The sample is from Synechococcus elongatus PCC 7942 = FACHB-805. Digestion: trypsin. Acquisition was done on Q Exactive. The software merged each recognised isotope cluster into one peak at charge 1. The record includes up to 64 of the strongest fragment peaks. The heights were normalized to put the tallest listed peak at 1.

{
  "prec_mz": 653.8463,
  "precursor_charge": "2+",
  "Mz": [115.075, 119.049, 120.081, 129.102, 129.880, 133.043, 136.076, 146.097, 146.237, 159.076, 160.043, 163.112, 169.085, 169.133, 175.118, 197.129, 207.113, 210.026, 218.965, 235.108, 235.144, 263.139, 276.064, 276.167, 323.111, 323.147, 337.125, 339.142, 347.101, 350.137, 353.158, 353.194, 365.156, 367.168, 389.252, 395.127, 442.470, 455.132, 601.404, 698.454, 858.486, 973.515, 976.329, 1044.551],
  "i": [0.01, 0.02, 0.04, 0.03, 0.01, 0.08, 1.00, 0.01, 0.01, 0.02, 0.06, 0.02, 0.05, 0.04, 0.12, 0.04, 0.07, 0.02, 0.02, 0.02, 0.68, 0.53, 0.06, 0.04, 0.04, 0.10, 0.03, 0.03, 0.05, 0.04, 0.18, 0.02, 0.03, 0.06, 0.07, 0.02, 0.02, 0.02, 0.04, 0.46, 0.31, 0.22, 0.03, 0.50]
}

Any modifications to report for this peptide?
Yes, specifically carbamidomethylation on C5.

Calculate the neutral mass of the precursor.
Mass (neutral) 1305.678 Da, computed as (m/z − 1.00728) × 2.

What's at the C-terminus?
Arginine (R).

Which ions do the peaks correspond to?
y1	175.118
y2	276.167
y3	389.252
y5	601.404
y6	698.454
y7	858.486
y8	973.515
y9	1044.551
b2	263.139
a2	235.144
int. PV-CO	169.133
int. PV	197.129
int. YA-CO	207.113
int. YA	235.108
int. DC[Carbamidomethyl]	276.064
int. ADC[Carbamidomethyl]	347.101
int. YAD	350.137
immonium C(cam)	133.043
immonium Y	136.076

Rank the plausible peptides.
{"VYADC[Carbamidomethyl]PVLLTR": "99%"}

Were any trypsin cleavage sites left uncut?
None present.